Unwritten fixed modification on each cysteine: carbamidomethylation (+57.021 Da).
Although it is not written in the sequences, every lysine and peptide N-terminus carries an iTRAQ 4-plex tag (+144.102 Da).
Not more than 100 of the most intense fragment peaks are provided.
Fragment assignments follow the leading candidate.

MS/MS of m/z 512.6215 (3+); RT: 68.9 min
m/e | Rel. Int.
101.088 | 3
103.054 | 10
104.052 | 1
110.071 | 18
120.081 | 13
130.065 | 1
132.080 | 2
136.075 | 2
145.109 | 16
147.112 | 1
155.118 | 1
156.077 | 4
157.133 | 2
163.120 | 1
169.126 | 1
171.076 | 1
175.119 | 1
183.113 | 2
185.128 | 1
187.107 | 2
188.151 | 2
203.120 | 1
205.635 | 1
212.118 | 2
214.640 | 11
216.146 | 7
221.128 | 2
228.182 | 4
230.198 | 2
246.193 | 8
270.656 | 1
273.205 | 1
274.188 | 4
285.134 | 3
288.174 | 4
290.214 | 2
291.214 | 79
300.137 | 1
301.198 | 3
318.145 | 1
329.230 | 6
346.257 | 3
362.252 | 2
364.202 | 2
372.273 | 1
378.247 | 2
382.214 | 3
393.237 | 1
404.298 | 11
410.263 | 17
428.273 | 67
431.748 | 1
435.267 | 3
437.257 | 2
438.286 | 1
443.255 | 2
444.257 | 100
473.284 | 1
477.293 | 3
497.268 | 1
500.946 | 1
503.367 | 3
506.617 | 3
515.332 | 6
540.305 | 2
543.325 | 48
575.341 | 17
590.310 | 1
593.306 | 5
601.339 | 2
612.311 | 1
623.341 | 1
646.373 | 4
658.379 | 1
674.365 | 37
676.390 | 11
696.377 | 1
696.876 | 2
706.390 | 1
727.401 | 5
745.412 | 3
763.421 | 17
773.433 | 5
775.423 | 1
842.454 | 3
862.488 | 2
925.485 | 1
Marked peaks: imm M at 104.052, imm H at 110.071, imm F at 120.081, whole tag at 145.109, int. VS at 187.107, a1 at 188.151, y2^2 at 214.640, b1 at 216.146, y1-H2O at 273.205, y1-NH3 at 274.188, int. FH at 285.134, y3^2 at 288.174, y1 at 291.214, b2 at 329.230, y5^2 at 382.214, y2-H2O at 410.263, y2 at 428.273, y6^2 at 431.748, b3 at 444.257, y7^2 at 497.268, parent-H2O^3 at 506.617, a4 at 515.332, b4 at 543.325, y3 at 575.341, a5 at 646.373, y4-H2O at 658.379, b5 at 674.365, y4 at 676.390, y5-H2O at 745.412, y5 at 763.421, b6 at 773.433, b7-H2O at 842.454, y6 at 862.488
ID: ALDVMVSTFHK
Confidence: 0.99
Matched intensity: 81% | Bond coverage: 10 of 10 | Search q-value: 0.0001 | Protein: Protein S100-A4 (S100A4, P26447) | Location: 8-18 | Taxon: Homo sapiens | Observed mass: 1534.843 Da | Stretches of unproven order: none

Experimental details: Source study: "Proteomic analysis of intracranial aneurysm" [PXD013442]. Organism: Homo sapiens. The digestion used trypsin. Measured on LTQ Orbitrap (HCD).